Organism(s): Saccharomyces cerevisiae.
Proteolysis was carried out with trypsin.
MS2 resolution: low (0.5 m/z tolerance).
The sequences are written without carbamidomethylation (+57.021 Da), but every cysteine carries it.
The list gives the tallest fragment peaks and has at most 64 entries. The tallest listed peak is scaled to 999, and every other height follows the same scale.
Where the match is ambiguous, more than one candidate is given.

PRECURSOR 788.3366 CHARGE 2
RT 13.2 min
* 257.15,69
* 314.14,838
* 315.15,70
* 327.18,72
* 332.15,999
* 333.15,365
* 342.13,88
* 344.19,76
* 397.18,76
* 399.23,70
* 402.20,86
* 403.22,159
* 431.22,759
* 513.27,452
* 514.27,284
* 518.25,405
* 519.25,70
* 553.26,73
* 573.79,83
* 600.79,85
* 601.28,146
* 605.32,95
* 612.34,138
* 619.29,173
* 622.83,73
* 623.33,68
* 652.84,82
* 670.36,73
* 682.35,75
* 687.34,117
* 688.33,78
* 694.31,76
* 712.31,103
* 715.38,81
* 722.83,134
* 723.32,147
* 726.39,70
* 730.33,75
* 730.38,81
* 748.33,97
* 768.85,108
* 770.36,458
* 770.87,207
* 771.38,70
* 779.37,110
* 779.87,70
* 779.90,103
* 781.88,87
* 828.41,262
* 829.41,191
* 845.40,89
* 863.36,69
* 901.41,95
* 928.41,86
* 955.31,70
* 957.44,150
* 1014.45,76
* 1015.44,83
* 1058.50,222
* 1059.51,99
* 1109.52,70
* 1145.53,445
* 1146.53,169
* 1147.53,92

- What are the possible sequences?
  DSEVSTEDTVHDEL (99%)

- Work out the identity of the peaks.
  b3-H2O: 314.14
b3: 332.15
a4: 403.22
b4: 431.22
y4: 513.27
b5: 518.25
b5+i: 519.25
b11²⁺: 600.79
b6-H2O: 601.28
y5: 612.34
b6: 619.29
y11²⁺: 622.83
y12²⁺: 687.34
b13²⁺: 722.83
b7-H2O: 730.38
b7: 748.33
precursor-H2O²⁺: 779.37
y7: 828.41
b8-H2O: 845.40
b8: 863.36
y8: 957.44
y9: 1058.50
y9+i: 1059.51
y10: 1145.53
y10+i: 1146.53

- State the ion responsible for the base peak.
  Ion: b3. m/z: 332.15. Corresponds to the first 3 residues (DSE), charge 1+.

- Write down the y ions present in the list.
  y4, y5, y7, y8, y9, y10, y11 and y12.

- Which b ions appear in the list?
  b3, b4, b5, b6, b7, b8, b11 and b13.